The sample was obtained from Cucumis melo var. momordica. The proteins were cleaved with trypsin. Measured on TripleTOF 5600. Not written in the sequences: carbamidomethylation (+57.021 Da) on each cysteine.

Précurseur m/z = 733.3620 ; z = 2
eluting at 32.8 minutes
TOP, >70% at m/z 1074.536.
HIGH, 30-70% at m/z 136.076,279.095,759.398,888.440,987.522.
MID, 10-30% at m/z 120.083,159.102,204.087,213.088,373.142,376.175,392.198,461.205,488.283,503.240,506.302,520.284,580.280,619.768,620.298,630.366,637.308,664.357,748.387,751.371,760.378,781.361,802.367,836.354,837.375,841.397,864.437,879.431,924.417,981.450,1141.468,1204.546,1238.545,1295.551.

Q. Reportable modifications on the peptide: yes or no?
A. Negative.

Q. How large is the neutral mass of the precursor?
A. 1464.709 Da, from (m/z − 1.00728) × 2.

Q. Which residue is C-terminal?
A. It is arginine (R).

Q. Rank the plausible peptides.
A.
- YDLSVEEAAELAR (0.99)

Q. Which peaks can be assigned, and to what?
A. 136.076 (imm Y) | 279.095 (b2) | 461.205 (b4-H2O) | 488.283 (y4) | 630.366 (y6) | 759.398 (y7) | 836.354 (b7) | 888.440 (y8) | 987.522 (y9) | 1074.536 (y10)

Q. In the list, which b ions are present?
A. b2 and b7.

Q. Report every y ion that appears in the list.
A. y4, y6, y7, y8, y9 and y10.